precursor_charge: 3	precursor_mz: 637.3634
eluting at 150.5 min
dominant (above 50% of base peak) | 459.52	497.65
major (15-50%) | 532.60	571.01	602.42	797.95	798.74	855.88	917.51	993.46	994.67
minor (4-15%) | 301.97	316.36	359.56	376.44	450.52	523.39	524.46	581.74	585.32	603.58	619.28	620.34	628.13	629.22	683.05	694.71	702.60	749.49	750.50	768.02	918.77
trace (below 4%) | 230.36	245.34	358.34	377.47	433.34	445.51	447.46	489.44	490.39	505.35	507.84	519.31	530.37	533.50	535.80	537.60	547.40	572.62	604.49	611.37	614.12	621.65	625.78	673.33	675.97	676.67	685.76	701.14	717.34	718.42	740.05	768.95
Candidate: SLDPFK[TMT6plex]PFIIFSNR, probability 99%
Modified residues: a TMT 6/10/11-plex tag on K6; Molecular formula: C89[13C]4H141N20[15N]O22; Theoretical neutral mass: 1909.0665 Da; Explained intensity: 64%; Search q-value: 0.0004; From protein: Prolow-density lipoprotein receptor-related protein 1 (Lrp1, Q91ZX7); Position in protein: 1264-1277; Protein's organism: Mus musculus; Stretches of unproven order: S1-L2, P4-F5, S12-R14
Ions assigned: 459.52 [b6++], 497.65 [y8++], 993.46 [y8+], 532.60 [y11+++], 855.88 [y12++], 797.95 [y11++], 917.51 [b6+], 571.01 [y12+++], 523.39 [y4+], 376.44 [y3+], 619.28 [y5-NH3+], 694.71 [b10++], 581.74 [b8++], 316.36 [b3+], 749.49 [y6+], 768.02 [b11++], 750.50 [y6+ isotope], 524.46 [y4+ isotope], 675.97 [y9++], 505.35 [y4-H2O+], 358.34 [y3-H2O+], 507.84 [b7++], 377.47 [y3+ isotope]

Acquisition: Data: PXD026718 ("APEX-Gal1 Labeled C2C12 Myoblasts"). The biological source of the sample is Mus musculus. Sample details: strain: C2C12; material: myoblast cells; treatment: APEX-galectin-1 proximity labeling; extract: streptavidin enrichment of biotinylated proteins. Proteolysis was carried out with trypsin. Mass spectrometer: Orbitrap Fusion. Fragmentation method: CID. Fragments were measured at unit resolution, so match them within 0.5 m/z.